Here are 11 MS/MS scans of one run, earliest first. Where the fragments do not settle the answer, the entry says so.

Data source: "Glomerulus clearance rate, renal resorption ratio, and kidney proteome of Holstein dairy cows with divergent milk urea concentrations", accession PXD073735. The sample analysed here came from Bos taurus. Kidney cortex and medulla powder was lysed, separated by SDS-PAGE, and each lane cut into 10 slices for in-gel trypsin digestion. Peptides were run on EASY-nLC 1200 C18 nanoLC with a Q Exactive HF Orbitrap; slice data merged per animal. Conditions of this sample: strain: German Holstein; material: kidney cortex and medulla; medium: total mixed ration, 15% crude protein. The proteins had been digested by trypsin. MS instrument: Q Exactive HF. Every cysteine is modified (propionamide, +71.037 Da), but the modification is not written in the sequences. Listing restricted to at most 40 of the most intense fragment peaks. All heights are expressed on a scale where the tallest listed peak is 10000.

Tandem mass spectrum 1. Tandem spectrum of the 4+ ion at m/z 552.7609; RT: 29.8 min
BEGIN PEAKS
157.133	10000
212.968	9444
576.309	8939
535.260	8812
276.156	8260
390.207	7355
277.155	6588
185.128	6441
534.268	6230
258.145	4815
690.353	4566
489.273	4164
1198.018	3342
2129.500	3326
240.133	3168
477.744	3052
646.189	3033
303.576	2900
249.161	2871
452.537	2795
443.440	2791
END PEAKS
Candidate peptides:
  AIEPQKEEADENYNSVNTR via the M+1 peak (confidence 90%)
Explained intensity: 37%
Identified fragments: [(157.133, "a2"), (576.309, "y5"), (390.207, "y3"), (185.128, "b2"), (690.353, "y6"), (489.273, "y4")]

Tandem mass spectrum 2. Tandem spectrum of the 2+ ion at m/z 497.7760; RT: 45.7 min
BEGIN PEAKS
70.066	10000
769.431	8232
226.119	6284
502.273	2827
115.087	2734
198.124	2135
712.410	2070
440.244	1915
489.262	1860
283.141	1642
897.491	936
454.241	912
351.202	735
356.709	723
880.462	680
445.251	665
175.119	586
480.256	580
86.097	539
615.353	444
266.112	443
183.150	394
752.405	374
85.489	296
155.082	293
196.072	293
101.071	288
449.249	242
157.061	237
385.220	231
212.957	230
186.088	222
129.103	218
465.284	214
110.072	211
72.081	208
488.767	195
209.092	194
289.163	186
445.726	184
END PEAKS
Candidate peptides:
  PQGPIGGVNR (confidence 99%)
Explained intensity: 82%
Identified fragments: [(70.066, "P immonium"), (769.431, "y8"), (226.119, "b2"), (502.273, "y5"), (198.124, "a2"), (712.410, "y7"), (489.262, "prec-NH3++"), (283.141, "b3"), (897.491, "y9"), (356.709, "y7++"), (880.462, "y9-NH3"), (445.251, "y4"), (175.119, "y1"), (86.097, "L/I immonium"), (615.353, "y6"), (266.112, "b3-NH3"), (752.405, "y8-NH3"), (155.082, "int. GP"), (101.071, "Q immonium"), (449.249, "y9++"), (385.220, "y8++"), (186.088, "int. QG"), (72.081, "V immonium"), (488.767, "prec-H2O++"), (209.092, "b2-NH3"), (289.163, "y2")]

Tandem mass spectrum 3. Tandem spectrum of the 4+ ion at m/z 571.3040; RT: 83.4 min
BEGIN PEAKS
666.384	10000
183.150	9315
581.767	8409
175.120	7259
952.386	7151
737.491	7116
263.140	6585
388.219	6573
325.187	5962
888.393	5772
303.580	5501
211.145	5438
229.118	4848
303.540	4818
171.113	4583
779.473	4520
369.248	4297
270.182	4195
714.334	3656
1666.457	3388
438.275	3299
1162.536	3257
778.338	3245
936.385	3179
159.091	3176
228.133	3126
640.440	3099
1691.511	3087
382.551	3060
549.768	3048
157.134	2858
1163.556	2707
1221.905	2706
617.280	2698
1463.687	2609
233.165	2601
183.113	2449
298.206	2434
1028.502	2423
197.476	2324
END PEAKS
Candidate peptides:
  LDLPINIVGLAPLCENM(ox)PSGK via the M+1 peak (confidence 90%)
Explained intensity: 41%
Identified fragments: [(666.384, "b6"), (581.767, "y10++"), (952.386, "y8"), (388.219, "y4"), (325.187, "int. PIN"), (888.393, "y8-CH4SO"), (229.118, "b2"), (779.473, "b7"), (270.182, "int. IVG"), (438.275, "int. LPIN"), (1162.536, "y10"), (778.338, "y7"), (549.768, "y10-CH4SO++"), (617.280, "y11++")]

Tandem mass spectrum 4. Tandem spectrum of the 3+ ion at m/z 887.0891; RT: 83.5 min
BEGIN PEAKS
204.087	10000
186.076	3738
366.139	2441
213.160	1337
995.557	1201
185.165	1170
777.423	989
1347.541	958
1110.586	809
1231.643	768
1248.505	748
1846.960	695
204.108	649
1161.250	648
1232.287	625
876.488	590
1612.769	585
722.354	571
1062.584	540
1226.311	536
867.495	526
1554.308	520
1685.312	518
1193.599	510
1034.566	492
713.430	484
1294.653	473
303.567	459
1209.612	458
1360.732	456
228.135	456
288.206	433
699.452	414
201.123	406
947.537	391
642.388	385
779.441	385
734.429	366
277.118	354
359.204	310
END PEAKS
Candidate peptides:
  YSYHSDSSGTYVFESAVATVM(ox)ALR via the M+2 peak (confidence 85%)
Explained intensity: 13%
Identified fragments: [(777.423, "y7"), (1347.541, "b12"), (1248.505, "b11"), (876.488, "y8"), (1034.566, "y10"), (713.430, "y7-CH4SO"), (288.206, "y2"), (947.537, "y9")]

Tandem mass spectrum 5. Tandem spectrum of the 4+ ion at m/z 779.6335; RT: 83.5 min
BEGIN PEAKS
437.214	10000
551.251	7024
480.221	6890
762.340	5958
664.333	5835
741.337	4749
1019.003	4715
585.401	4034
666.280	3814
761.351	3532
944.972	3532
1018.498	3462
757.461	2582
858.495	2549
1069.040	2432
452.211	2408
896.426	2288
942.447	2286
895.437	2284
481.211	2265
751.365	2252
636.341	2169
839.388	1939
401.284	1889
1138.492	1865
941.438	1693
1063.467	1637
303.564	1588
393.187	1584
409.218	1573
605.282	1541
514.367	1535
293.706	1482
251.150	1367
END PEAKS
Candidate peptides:
  ASPGHTPGCVTFVLNDHSM(ox)AFTGDALLIR via the M+1 peak (confidence 85%)
Explained intensity: 33%
Identified fragments: [(551.251, "b6"), (1019.003, "y18++ M+1"), (585.401, "y5"), (944.972, "y17++"), (1018.498, "y18++"), (858.495, "y8"), (1069.040, "y19++"), (895.437, "y16++"), (401.284, "y3"), (393.187, "int. PGHT"), (514.367, "y4")]

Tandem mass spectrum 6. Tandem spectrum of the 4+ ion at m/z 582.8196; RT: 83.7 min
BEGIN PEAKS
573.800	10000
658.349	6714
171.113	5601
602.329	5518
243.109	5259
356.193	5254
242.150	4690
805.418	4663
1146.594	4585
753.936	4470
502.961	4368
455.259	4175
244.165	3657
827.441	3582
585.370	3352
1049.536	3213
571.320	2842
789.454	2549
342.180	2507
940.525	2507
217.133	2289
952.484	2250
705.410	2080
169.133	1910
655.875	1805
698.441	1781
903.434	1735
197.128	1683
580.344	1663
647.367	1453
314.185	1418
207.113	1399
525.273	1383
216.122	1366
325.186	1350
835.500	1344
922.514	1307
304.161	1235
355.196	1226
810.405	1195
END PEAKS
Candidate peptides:
  NQIVFPAGILQPPFFSAQQPK via the M+1 peak (confidence 99%)
Explained intensity: 68%
Identified fragments: [(573.800, "y10++"), (658.349, "y6"), (171.113, "int. GI"), (602.329, "b5"), (243.109, "b2"), (356.193, "b3"), (242.150, "int. QI"), (805.418, "y7"), (1146.594, "y10"), (455.259, "b4"), (244.165, "y2"), (827.441, "b8"), (1049.536, "y9"), (571.320, "y5"), (342.180, "int. PPF"), (940.525, "b9"), (952.484, "y8"), (580.344, "int. PAGILQ"), (525.273, "y9++"), (922.514, "b9-H2O"), (355.196, "y3-NH3")]

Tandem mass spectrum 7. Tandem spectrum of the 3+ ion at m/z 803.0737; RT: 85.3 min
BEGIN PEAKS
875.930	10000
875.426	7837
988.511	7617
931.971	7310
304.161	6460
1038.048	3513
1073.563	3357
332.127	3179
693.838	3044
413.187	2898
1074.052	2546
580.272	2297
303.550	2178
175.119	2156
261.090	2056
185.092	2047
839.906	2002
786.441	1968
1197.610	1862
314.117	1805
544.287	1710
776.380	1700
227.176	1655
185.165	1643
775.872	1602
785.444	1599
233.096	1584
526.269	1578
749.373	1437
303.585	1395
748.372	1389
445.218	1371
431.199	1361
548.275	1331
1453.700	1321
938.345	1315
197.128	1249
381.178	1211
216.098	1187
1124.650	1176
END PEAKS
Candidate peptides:
  EMAVLIAQALQTINYGRDDER via the M+1 peak (confidence 90%)
Explained intensity: 68%
Identified fragments: [(875.930, "y15++ M+1"), (875.426, "y15++"), (988.511, "y17++"), (931.971, "y16++"), (304.161, "y2"), (1038.048, "y18++"), (1073.563, "y19++"), (332.127, "b3"), (413.187, "b4-H2O"), (175.119, "y1"), (261.090, "b2"), (839.906, "y14++"), (314.117, "b3-H2O"), (544.287, "b5"), (776.380, "y13++ M+1"), (227.176, "int. LI"), (775.872, "y13++"), (233.096, "a2"), (526.269, "b5-H2O"), (431.199, "b4")]

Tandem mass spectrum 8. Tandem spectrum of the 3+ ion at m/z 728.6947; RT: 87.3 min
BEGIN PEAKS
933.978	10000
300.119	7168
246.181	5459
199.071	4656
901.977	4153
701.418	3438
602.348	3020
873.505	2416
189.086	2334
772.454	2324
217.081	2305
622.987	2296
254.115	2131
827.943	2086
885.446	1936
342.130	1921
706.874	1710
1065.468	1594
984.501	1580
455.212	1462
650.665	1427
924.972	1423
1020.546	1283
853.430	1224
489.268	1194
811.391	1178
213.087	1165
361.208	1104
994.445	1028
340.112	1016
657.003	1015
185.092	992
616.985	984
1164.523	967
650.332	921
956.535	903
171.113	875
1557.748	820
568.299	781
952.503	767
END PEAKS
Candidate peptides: unassigned

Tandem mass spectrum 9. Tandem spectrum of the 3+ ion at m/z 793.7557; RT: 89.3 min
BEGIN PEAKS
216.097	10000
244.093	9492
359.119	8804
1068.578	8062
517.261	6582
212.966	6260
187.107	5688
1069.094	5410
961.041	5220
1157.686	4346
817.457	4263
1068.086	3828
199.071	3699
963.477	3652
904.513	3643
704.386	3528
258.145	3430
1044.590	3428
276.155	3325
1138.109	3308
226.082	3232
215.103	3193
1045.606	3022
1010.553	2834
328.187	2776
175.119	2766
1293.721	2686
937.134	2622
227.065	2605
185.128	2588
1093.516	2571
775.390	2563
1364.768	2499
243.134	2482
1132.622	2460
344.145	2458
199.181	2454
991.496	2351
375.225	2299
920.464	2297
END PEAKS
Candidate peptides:
  NEDVNTNLAHLLNILSELVEK via the M+1 peak (confidence 95%)
Explained intensity: 55%
Identified fragments: [(216.097, "a2"), (244.093, "b2"), (359.119, "b3"), (187.107, "int. DV-CO"), (961.041, "y17++"), (1157.686, "y10"), (817.457, "y7"), (1068.086, "y19++"), (704.386, "y6"), (258.145, "y2-H2O"), (1044.590, "y9"), (276.155, "y2"), (226.082, "b2-H2O"), (215.103, "int. DV"), (227.065, "b2-NH3"), (185.128, "int. LA"), (243.134, "int. EL"), (1132.622, "y20++"), (344.145, "int. EDV"), (375.225, "y3")]

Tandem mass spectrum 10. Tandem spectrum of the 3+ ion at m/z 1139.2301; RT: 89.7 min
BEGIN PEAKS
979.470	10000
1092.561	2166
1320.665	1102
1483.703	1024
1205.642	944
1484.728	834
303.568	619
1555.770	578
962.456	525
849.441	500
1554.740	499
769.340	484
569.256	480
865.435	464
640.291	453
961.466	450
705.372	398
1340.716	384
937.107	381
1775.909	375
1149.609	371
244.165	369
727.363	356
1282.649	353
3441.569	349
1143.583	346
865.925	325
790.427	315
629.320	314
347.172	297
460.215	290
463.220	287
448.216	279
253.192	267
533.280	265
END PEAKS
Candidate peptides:
  GFDPVSTVVHELTFQAMAYDLLPIENDTYK via the M+2 peak (confidence 85%)
Explained intensity: 69%
Identified fragments: [(979.470, "y8"), (1092.561, "y9"), (1320.665, "y11"), (1483.703, "y12"), (1205.642, "y10"), (962.456, "y8-NH3"), (1554.740, "y13"), (769.340, "y6"), (569.256, "int. PIEND"), (640.291, "y5"), (961.466, "y8-H2O"), (347.172, "int. FQA"), (463.220, "int. AYDL"), (448.216, "int. TFQA")]

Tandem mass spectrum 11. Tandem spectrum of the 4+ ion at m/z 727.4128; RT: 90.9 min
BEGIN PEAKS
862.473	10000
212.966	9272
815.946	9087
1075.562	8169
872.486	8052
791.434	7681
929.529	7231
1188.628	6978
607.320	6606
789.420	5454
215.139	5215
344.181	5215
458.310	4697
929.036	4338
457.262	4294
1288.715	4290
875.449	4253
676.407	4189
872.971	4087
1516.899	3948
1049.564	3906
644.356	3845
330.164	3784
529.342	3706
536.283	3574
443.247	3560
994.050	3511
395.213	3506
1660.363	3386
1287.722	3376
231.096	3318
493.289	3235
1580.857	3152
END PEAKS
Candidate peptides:
  NPPINALSLELLTELVISLEKLENDK via the M+1 peak (confidence 90%)
Explained intensity: 58%
Identified fragments: [(815.946, "y14++"), (1075.562, "y9"), (872.486, "y15++"), (1188.628, "y10"), (607.320, "b6"), (789.420, "b8-H2O"), (215.139, "int. LT"), (344.181, "int. LTE"), (929.036, "y16++"), (457.262, "int. ELLT"), (1288.715, "y11 M+1"), (875.449, "y7"), (1049.564, "b10"), (644.356, "y11++"), (330.164, "int. SLE"), (536.283, "b5"), (443.247, "int. LSLE"), (1287.722, "y11"), (231.096, "int. TE")]